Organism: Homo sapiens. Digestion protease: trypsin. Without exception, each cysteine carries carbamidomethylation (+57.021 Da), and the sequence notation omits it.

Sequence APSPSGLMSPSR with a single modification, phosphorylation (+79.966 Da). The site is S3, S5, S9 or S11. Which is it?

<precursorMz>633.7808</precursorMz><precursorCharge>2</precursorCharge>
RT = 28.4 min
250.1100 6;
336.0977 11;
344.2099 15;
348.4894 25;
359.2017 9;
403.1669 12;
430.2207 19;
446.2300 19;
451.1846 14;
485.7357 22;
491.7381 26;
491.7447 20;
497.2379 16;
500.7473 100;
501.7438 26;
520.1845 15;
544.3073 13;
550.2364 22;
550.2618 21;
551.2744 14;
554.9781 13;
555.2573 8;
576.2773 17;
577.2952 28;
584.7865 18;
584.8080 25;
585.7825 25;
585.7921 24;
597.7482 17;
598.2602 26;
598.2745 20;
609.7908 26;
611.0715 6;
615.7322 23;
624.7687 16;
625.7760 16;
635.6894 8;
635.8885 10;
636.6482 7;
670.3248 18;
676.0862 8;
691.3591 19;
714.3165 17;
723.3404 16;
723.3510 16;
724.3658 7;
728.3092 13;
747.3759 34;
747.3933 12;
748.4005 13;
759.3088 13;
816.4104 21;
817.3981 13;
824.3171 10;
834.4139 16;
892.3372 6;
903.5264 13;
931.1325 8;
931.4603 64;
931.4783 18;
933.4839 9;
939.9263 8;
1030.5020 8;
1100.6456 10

ion(s): b3 at 336.0977, y8 at 834.4139 and y9 at 931.4603 | fits: S3 | does not fit: S5. Judged by y4 at 446.2300, y7 at 747.3759 and y9 at 931.4603, the fit is to S3 and not to S9. Agreement with y4 at 446.2300, y7 at 747.3759 and y9 at 931.4603 is found for S3 but not for S11. The residue carrying it is S3: APS[+79.9663]PSGLMSPSR.

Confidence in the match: 0.99
Peaks accounted for: {"359.20": "y3", "446.23": "y4", "747.38": "y7", "834.41": "y8", "931.46": "y9", "598.26": "y11²⁺", "336.10": "b3", "520.18": "b5", "816.41": "y8-H2O", "817.40": "y8-NH3", "500.75": "y10-H3PO4²⁺", "723.35": "b8-H3PO4", "584.79": "p-H3PO4²⁺", "624.77": "p-H2O²⁺"}